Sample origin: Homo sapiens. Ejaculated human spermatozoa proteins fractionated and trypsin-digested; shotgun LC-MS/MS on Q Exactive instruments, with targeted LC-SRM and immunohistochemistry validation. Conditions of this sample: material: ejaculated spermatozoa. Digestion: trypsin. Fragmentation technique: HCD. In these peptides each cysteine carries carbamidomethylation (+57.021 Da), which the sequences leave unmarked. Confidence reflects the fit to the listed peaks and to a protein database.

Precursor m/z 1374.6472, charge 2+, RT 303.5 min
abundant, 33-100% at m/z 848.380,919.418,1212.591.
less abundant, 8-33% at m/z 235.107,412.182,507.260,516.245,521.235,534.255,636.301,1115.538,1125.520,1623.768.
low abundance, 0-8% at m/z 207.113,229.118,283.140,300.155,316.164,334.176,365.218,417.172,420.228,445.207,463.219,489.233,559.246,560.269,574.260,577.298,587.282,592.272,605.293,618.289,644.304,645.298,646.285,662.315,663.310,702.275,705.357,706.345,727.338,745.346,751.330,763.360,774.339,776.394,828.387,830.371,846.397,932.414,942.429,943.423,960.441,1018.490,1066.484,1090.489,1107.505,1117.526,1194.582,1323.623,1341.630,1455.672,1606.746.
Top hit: SFVEAAGTTNFPANEPPVAPDESCLK
Match confidence: 0.99
PTMs: only the fixed ones; Chemical formula: C120H182N30O42S; Mass error: +1.8 ppm; Matched intensity: 84%; From protein: A-kinase anchor protein 3 (AKAP3, O75969); Location: 549-574; Order taken from the database: S1-F2, T9-F11, P12-A13, C24-K26
Fragment ions: {"y3": 420.228, "y4": 507.260, "y5": 636.301, "y6": 751.330, "y7": 848.380, "y8": 919.418, "y9": 1018.490, "y10": 1115.538, "y11": 1212.591, "y12": 1341.630, "y13": 1455.672, "y15": 1623.768, "b2": 235.107, "b3": 334.176, "b4": 463.219, "b5": 534.255, "b6": 605.293, "b7": 662.315, "b8": 763.360, "b11": 1125.520, "y5-H2O": 618.289, "y7-H2O": 830.371, "y11-H2O": 1194.582, "y12-H2O": 1323.623, "y15-NH3": 1606.746, "b3-H2O": 316.164, "b4-H2O": 445.207, "b5-H2O": 516.245, "b6-H2O": 587.282, "b7-H2O": 644.304, "b8-H2O": 745.346, "b9-H2O": 846.397, "b10-H2O": 960.441, "b11-H2O": 1107.505, "a2": 207.113, "a6": 577.298, "int VE": 229.118, "int PAN": 283.140, "int VEA": 300.155, "int PPVA": 365.218, "int PANE": 412.182, "int PDESCL": 702.275}